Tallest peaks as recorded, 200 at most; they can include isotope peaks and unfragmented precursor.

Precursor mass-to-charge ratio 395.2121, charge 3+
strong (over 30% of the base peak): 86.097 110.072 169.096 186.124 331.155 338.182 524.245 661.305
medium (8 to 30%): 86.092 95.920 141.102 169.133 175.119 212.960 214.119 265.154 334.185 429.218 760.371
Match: NVLPVHGEYR (prob. 0.99)
Chemical formula: C53H82N16O15
Calculated mass: 1182.6146 Da
Precursor mass error: -0.1 ppm
Intensity explained: 78%
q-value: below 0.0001
Neutral mass: 1182.614 Da
Order taken from the database: N1-V2, G7-E8
What each peak is: [(175.12, "y1"), (338.18, "y2"), (524.25, "y4"), (661.31, "y5"), (331.16, "y5^2"), (760.37, "y6"), (429.22, "y7^2"), (214.12, "b2"), (186.12, "a2"), (334.19, "internal-PVH"), (86.10, "immonium L/I"), (110.07, "immonium H")]

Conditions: The material is from Microbacterium sp. Experimental condition: strain: Viu2A. The proteins were cleaved with trypsin. Note that the instrument was Q Exactive HF.